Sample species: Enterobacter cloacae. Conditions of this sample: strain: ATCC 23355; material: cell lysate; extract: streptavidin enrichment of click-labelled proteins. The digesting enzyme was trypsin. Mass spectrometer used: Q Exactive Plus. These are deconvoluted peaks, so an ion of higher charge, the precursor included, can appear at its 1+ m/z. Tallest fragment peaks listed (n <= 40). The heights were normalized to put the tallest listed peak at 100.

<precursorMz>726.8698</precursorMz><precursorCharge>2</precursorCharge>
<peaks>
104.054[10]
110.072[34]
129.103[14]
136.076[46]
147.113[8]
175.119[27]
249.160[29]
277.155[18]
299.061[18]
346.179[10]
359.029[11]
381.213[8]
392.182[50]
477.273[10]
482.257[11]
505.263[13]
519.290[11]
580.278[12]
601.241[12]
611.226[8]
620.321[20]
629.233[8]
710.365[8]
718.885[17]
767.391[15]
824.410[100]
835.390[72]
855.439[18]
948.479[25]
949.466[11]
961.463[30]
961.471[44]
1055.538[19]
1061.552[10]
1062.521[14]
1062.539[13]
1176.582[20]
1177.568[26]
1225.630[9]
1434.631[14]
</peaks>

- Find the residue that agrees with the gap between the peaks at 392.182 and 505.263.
  Gap 113.081: leucine or isoleucine (L/I), residue mass 113.084.

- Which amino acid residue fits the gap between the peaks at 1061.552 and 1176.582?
  The match is aspartate (D): gap 115.030, residue mass 115.027.

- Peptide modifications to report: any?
  No, none.

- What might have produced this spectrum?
  YLDLISNDESRK, probability 99%

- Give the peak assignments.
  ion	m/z
y1-H2O	129.103
immonium Y	136.076
y1	147.113
a2	249.160
b2	277.155
b3	392.182
a4	477.273
b4	505.263
y4	519.290
y10-NH3++	580.278
y7	835.390
y8	948.479
y9	1061.552
y10	1176.582

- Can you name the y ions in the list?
  y1, y4, y7, y8, y9 and y10.

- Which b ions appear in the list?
  b2, b3 and b4.

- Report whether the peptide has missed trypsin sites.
  Yes, 1: after R11.